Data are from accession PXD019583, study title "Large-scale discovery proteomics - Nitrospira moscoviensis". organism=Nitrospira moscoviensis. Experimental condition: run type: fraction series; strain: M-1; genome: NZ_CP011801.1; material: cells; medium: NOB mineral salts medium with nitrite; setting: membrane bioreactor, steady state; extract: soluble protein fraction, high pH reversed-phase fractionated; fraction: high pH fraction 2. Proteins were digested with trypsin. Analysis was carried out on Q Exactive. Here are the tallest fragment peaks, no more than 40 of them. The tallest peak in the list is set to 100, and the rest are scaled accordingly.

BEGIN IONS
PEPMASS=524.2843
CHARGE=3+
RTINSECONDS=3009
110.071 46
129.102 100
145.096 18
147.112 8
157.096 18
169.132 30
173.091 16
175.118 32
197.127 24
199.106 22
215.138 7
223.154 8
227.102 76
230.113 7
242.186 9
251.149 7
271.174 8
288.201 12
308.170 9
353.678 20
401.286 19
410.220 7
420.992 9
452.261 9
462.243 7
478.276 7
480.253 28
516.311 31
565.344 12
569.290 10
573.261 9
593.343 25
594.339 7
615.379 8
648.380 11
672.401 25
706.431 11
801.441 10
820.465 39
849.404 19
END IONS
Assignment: GVLKEDQEGVDILR (firm, 99%)
Mods: none; Molecular formula: C67H115N19O24; Mass error: -3.3 ppm; Backbone bonds with an ion: 8 of 13; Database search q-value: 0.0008; Organism: Nitrospira moscoviensis; Order not fixed by the main ion series: G1-V2, L3-Q7
Marked peaks: 129.102 = a2, 157.096 = b2, 175.118 = y1, 242.186 = a3, 271.174 = y2-17, 288.201 = y2, 401.286 = y3, 516.311 = y4, 615.379 = y5, 672.401 = y6, 801.441 = y7